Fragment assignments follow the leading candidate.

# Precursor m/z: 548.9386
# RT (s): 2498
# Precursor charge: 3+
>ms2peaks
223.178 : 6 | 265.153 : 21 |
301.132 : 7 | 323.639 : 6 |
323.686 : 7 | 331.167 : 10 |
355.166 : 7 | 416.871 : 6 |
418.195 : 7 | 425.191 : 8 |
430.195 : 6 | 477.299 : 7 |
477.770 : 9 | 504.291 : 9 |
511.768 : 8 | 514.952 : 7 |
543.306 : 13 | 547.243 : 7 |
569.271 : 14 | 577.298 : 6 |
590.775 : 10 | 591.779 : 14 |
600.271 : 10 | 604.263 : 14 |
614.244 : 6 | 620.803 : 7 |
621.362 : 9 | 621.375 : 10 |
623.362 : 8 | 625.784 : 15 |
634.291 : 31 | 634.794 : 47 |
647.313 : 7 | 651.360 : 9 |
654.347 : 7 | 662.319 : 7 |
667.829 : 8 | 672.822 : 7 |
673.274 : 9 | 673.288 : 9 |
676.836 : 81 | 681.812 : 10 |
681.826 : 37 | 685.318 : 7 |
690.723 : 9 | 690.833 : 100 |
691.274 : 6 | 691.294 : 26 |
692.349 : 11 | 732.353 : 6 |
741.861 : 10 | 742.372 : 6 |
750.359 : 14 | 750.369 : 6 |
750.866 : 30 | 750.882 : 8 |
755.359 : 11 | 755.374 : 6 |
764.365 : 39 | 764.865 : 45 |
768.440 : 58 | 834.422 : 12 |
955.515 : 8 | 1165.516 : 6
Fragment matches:
y2 265.153
y5 621.375
y6 768.440
y7^2+ 477.770
b3 331.167
b4 418.195
b5 547.243
b6 604.263
b7 691.294
b10^2+ 590.775
b11^2+ 634.291
b12^2+ 690.833
b13^2+ 764.365
b7-18 673.274
b11-17^2+ 625.784
b12-18^2+ 681.826
b13-18^2+ 755.359
b11^2+ M+1 634.794
b13^2+ M+1 764.865
Possible identities:
#1 SKDSEGSWFRSLFV (0.99)
Calculated mass: 1643.7944 Da
Mass error: -0.2 ppm
Matched intensity: 52%
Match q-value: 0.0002
Species: Mus musculus
Neutral mass: 1643.794 Da
Order taken from the database: S1-D3

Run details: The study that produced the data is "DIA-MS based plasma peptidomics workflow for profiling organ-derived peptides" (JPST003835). The sample was obtained from Mus musculus. Experimental condition: material: kidney; extract: endogenous peptide extract. No protease was added before measurement. Mass spectrometer: timsTOF HT.